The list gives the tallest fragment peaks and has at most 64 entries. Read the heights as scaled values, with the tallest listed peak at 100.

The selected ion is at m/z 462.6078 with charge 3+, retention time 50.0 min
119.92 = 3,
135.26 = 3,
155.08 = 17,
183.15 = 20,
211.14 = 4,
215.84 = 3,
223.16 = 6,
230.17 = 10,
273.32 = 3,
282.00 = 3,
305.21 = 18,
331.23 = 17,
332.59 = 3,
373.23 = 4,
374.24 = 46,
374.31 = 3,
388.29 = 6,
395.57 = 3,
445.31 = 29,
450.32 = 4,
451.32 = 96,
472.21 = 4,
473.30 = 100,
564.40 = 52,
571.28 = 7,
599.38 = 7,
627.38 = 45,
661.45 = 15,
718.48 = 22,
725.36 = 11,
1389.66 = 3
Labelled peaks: internal PG at 155.08 | internal PL-CO at 183.15 | internal PL at 211.14 | whole tag at 305.21 | y3²⁺ at 331.23 | y1 at 451.32 | b1 at 472.21 | b2-H3PO4 at 473.30 | y2 at 564.40 | b2 at 571.28 | b4-H3PO4 at 627.38 | y3 at 661.45 | y4 at 718.48 | b4 at 725.36
Match: (+304.21)-S(+79.97)VPGPLK(+304.21) (confident, 99%)
PTMs: a TMTpro tag on the N-terminus, phosphorylation on S1 and a TMTpro tag on K7
Theoretical neutral mass: 1384.7976 Da
Mass error: +2.8 ppm
Explained intensity: 75%
Protein: Serine/threonine-protein kinase 4 (STK4, Q13043)
Location: 414-420
Taxon: Homo sapiens
Precursor neutral mass: 1384.802 Da
Residues the ladder does not order: none

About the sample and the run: The origin of the sample is Homo sapiens. Digested with trypsin. Instrument: Orbitrap Exploris 480 (fragmentation by HCD).